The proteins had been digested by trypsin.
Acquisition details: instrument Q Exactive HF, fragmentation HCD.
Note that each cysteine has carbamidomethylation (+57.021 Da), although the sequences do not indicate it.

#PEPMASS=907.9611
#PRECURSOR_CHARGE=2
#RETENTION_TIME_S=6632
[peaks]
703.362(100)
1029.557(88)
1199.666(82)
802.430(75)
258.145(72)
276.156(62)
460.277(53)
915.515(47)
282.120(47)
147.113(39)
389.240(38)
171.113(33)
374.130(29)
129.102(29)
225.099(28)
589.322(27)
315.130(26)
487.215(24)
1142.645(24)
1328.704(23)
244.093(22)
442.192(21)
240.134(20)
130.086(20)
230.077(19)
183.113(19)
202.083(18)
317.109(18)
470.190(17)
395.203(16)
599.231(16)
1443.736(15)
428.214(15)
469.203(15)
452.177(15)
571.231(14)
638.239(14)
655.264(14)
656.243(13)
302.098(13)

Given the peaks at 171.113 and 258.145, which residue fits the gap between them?
The residue mass of serine (S) is 87.032, which matches the gap of 87.032.

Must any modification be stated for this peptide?
The answer is no.

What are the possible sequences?
IGSNDEGLNLVNEAIEK (confidence 0.99)

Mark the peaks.
147.113 y1
276.156 y2
389.240 y3
460.277 y4
589.322 y5
703.362 y6
802.430 y7
915.515 y8
1029.557 y9
1142.645 y10
1199.666 y11
1328.704 y12
1443.736 y13
171.113 b2
258.145 b3
487.215 b5
129.102 y1-H2O
130.086 y1-NH3
240.134 b3-H2O
469.203 b5-H2O
470.190 b5-NH3
599.231 b6-NH3
655.264 b7-H2O
202.083 int. SN
230.077 int. ND
244.093 int. NE
302.098 int. DEG
315.130 int. NEA
317.109 int. SND
374.130 int. GSND
428.214 int. NEAI

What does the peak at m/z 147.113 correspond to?
What appears at m/z 147.113 is y1, namely the last residue (K), charge 1+.

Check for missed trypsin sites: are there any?
No, none.

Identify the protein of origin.
Enolase (ENO, P31683), residues 154 to 170; number of other genes with the same peptide: 1.

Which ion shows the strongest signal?
At m/z 703.362: y6, corresponding to the last 6 residues (NEAIEK), charge 1+.